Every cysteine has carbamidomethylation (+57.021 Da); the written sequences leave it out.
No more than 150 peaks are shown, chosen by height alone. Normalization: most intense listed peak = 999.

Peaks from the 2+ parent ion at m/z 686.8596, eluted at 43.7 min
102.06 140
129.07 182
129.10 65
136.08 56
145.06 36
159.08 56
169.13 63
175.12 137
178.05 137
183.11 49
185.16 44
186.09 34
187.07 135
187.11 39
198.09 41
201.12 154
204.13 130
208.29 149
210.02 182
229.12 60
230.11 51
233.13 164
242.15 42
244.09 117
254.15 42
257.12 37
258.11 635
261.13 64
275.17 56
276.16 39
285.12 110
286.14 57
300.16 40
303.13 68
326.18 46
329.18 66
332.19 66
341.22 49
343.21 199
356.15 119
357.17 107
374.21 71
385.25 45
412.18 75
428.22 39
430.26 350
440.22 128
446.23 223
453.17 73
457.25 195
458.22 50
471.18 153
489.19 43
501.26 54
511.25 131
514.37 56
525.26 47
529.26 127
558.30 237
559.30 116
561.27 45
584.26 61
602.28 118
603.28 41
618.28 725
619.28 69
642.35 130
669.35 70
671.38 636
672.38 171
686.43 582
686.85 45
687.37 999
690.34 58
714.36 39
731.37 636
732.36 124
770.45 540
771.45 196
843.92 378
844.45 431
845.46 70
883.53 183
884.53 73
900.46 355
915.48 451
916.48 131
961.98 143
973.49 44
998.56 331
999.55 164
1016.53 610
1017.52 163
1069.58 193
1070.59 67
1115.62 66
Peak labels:
m/z 204.13: y2 +GK
m/z 275.17: y3 +A
m/z 332.19: y4 +G
m/z 446.23: y5 +N
m/z 561.27: y6 +D
m/z 618.28: y7 +G
m/z 731.37: y8 +I
m/z 844.45: y9 +L
m/z 915.48: y10 +A
m/z 1016.53: y11 +T
m/z 1115.62: y12 +V
m/z 558.30: y12(2+)
m/z 129.07: b2 +AG
m/z 258.11: b3 +E
m/z 357.17: b4 +V
m/z 458.22: b5 +T
m/z 529.26: b6 +A
m/z 642.35: b7 +L
m/z 129.10: y1-H2O
m/z 187.11: y2-NH3
m/z 440.22: b5-H2O
m/z 511.25: b6-H2O
m/z 230.11: a3
m/z 329.18: a4
m/z 501.26: a6
m/z 159.08: GE-CO internal
m/z 183.11: VT-H2O internal
m/z 186.09: GAG internal
m/z 187.07: GE internal
m/z 201.12: VT internal
m/z 229.12: EV internal
m/z 286.14: GEV internal
m/z 102.06: imm. E
m/z 619.28: y7 13C
m/z 916.48: y10 13C
Ranked matches:
1) AGEVTALIGDNGAGK (0.99)
PTMs: none | Elemental formula: C57H97N17O22 | Error: +3.8 ppm | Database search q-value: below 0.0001 | From protein: Sugar ABC transporter ATPase (RAM_08090, A0A9R0U707) | Species: Amycolatopsis mediterranei | Observed mass: 1371.705 Da

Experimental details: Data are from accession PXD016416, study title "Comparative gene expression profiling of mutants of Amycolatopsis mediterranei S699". The sample was taken from Amycolatopsis mediterranei S699. Recorded for this sample: material: cells. Digestion was done with trypsin. Instrument: Q Exactive.